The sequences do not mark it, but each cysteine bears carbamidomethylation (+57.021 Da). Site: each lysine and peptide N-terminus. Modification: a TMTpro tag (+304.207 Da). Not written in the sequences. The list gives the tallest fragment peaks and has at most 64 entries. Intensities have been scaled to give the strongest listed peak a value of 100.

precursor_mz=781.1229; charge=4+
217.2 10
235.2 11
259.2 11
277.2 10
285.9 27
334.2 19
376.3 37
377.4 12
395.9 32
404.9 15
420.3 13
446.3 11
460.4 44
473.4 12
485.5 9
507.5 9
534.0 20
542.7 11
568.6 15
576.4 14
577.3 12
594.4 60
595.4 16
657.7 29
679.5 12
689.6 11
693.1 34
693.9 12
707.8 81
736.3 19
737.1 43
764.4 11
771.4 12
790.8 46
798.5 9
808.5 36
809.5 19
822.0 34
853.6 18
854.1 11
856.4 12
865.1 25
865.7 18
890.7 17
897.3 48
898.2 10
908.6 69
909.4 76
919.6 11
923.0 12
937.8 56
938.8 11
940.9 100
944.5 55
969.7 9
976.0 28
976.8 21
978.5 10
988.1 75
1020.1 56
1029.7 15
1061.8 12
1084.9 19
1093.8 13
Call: DSSLTEM[Oxidation]SASSM[Oxidation]SSAGSTVASAGPSARPR
Probability: 0.99
Could also be: nothing close
Molecular formula: C117[13C]7H210N36[15N]2O51S2; Theoretical neutral mass: 3120.4624 Da; Matched intensity: 35%; Source protein: Serine/threonine-protein kinase MARK1 (Mark1, Q8VHJ5); Residues: 522-550; Protein's organism: Mus musculus; Observed mass: 3120.462 Da
Peak annotations:
420.3,b1
485.5,y10++ or y16-H2O+++
507.5,b2
576.4,b3-H2O
594.4,b3
595.4,b3 isotope
657.7,y14++
689.6,b4-H2O
693.1,y15++
707.8,b4
808.5,b5
809.5,b5 isotope
853.6,y18++
897.3,y19++
919.6,b6-H2O
937.8,b6
938.8,b6 isotope
940.9,y20++
969.7,y10

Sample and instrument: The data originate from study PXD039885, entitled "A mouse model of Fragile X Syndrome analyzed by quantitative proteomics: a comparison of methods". The sample was prepared from Mus musculus. Proteins were subjected to digestion with trypsin. Fragmentation was carried out by HCD, with Orbitrap Eclipse as the instrument. Fragment masses are of low resolution, good to about 0.5 m/z.